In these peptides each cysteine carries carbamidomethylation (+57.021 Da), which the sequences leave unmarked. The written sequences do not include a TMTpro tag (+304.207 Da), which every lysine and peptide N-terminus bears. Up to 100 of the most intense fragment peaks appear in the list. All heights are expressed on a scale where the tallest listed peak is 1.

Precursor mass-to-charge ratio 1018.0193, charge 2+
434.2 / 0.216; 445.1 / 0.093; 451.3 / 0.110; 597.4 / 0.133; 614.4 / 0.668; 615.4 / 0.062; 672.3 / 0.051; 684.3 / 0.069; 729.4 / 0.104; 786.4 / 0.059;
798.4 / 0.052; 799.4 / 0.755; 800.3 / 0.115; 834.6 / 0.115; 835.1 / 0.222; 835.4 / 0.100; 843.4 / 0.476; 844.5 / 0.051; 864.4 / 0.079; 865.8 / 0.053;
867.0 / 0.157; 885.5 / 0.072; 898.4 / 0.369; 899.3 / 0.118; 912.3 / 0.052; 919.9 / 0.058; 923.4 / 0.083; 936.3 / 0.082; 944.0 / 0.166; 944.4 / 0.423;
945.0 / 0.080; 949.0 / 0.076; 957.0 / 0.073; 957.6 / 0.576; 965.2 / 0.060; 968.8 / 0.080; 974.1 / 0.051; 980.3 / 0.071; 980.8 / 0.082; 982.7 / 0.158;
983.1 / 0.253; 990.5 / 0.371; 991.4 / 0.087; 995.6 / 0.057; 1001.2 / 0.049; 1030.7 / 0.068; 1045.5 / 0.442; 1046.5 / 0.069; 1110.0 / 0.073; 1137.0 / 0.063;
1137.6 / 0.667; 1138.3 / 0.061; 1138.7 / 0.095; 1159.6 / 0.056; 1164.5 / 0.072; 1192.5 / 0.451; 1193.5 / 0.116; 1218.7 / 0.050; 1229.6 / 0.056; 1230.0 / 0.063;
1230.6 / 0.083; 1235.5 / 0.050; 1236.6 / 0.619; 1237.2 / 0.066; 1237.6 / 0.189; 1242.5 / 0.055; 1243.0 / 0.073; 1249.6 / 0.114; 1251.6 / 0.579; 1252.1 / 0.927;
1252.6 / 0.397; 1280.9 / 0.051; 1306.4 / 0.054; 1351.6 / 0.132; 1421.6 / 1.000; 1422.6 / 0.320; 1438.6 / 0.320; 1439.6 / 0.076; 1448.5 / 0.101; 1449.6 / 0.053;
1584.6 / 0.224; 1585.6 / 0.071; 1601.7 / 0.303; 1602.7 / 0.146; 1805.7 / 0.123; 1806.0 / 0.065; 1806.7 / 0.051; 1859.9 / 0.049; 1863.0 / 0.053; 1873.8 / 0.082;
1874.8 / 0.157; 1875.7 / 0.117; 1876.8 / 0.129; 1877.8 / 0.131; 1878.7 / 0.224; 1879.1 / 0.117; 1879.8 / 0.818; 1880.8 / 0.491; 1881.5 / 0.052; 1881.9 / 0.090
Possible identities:
1. EYSDVFFGGDYK [0.99]
Mods: only the fixed ones; Formula: C83[13C]14H137N15[15N]4O28; Monoisotopic mass: 2034.0232 Da; Precursor error: +0.4 ppm; Share of listed intensity explained: 49%; Bond coverage: 11 of 11; From protein: Hercynine oxygenase (egtB, A0A291QM18); Location: 387-398; Protein's organism: Streptomyces formicae; Stretches of unproven order: none
Assigned peaks: 1421.6 b10; 799.4 b4; 614.4 y2; 1137.6 y7; 1236.6 y8; 843.4 y5; 1192.5 b7; 1045.5 b6; 990.5 y6; 898.4 b5; 1438.6 y10; 1422.6 b10 M+1; 1601.7 y11; 1584.6 b11; 434.2 b1; 1602.7 y11 M+1; 597.4 b2 or y2-NH3; 1351.6 y9; 899.3 b5 M+1; 1193.5 b7 M+1; 800.3 b4 M+1; 1249.6 b8; 451.3 y1; 729.4 y3; 991.4 y6 M+1; 1439.6 y10 M+1; 1164.5 a7; 1585.6 b11 M+1; 684.3 b3; 1046.5 b6 M+1; 615.4 y2 M+1; 786.4 y4; 1306.4 b9; 844.5 y5 M+1; 1218.7 y8-H2O

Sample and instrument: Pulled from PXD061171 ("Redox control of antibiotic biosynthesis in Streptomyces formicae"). The biological source of the sample is Streptomyces formicae. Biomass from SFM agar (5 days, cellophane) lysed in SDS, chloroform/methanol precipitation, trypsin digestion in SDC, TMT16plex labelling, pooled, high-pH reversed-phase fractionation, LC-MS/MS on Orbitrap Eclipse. The sample: material: whole-cell biomass; medium: SFM agar; time: 5 days growth. The digesting enzyme was trypsin. Setup: Orbitrap Eclipse, CID. The fragment scans are low resolution (about ±0.5 m/z).